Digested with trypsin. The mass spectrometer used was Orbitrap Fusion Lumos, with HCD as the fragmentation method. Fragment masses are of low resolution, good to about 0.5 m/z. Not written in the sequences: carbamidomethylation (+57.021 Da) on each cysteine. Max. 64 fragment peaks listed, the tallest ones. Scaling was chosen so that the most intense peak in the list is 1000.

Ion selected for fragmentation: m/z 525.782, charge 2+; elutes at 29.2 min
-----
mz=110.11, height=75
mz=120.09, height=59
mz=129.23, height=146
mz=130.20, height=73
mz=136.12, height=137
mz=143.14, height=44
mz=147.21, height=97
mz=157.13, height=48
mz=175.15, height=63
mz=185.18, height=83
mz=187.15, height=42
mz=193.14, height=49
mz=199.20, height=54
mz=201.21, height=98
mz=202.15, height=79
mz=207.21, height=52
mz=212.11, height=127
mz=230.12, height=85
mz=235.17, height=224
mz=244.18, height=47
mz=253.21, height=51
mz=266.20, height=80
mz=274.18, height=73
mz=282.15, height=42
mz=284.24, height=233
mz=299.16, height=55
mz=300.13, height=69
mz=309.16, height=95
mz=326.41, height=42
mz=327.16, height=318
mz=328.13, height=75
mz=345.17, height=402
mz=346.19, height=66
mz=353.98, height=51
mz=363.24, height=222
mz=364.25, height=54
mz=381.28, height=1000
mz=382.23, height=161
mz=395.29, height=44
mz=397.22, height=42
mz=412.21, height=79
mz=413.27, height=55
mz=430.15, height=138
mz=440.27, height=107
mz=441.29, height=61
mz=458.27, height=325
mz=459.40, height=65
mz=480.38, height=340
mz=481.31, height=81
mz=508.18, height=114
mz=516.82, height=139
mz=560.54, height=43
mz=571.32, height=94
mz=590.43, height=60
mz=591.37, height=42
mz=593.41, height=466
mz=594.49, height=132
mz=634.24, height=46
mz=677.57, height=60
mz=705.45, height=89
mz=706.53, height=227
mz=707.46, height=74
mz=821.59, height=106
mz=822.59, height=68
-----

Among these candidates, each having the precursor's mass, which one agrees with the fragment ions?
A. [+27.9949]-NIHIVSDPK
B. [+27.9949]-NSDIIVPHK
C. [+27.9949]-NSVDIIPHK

Option B. A count of matched b and y ions gives 5 for A, 13 for B and 6 for C.

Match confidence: probable
What each peak is:
ion	m/z
y(1)	147.21
y(2)	284.24
y(3)	381.28
y(4)	480.38
y(5)	593.41
y(6)	706.53
y(7)	821.59
b(1)	143.14
b(2)	230.12
b(3)	345.17
b(4)	458.27
b(5)	571.32
y(1)-H2O	129.23
y(2)-H2O	266.20
y(3)-H2O	363.24
b(2)-H2O	212.11
b(3)-H2O	327.16
b(4)-H2O	440.27
p-H2O++	516.82
Imm-H	110.11
y(3) isotope	382.23
b(4) isotope	459.40
y(4) isotope	481.31
y(5) isotope	594.49
y(6) isotope	707.46
y(7) isotope	822.59